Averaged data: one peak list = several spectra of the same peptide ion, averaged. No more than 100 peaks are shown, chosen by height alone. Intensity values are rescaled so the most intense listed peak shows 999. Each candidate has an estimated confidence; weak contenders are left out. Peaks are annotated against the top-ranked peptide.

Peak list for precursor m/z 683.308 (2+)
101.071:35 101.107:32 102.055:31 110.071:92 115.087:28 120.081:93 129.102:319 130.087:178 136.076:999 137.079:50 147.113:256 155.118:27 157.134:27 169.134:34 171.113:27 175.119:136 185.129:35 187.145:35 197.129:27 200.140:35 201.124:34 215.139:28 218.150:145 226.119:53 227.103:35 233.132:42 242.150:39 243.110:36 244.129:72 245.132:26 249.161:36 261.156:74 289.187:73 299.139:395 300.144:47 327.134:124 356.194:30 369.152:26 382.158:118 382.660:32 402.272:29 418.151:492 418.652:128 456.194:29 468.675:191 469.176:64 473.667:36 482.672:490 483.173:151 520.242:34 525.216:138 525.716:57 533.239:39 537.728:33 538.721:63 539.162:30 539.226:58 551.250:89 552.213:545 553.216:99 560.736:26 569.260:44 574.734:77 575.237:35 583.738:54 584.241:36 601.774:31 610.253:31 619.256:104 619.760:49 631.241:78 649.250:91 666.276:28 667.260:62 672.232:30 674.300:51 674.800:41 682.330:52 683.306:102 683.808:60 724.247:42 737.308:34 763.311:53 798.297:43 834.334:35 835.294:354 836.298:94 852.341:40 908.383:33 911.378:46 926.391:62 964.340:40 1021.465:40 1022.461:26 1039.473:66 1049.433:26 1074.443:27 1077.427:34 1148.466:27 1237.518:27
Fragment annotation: 147.113 -> y1 +K, 218.150 -> y2 +A, 289.187 -> y3 +A, 402.272 -> y4 +I, 926.391 -> y9, 1039.473 -> y10 +L, 520.242 -> y10(2+), 601.774 -> y11(2+) +Y, 327.134 -> b2 +YY, 835.294 -> b7, 964.340 -> b8 +E, 1077.427 -> b9 +I, 1148.466 -> b10 +A, 129.102 -> y1-H2O, 130.087 -> y1-NH3, 200.140 -> y2-H2O, 201.124 -> y2-NH3, 666.276 -> y6-H2O, 667.260 -> y6-NH3, 737.308 -> y7-H2O, 852.341 -> y8-NH3, 908.383 -> y9-H2O, 1021.465 -> y10-H2O, 299.139 -> a2, 1049.433 -> a9, 674.300 -> precursor-H2O(2+), 683.306 -> precursor(2+), 243.110 -> int GNA, 356.194 -> int LGNA, 101.107 -> immonium K, 102.055 -> immonium E, 136.076 -> immonium Y, 137.079 -> immonium Y+i, 300.144 -> a2+i, 674.800 -> precursor-H2O(2+)+i, 683.808 -> precursor(2+)+i, 836.298 -> b7+i, 1022.461 -> y10-H2O+i
Leading candidate: YYLGNADEIAAK plus a potassium ion in place of a proton (+37.956 Da), site not determined
Chance of being right: 99%
Protein's organism: Escherichia coli

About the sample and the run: The sample derives from Escherichia coli. Fragmentation: HCD.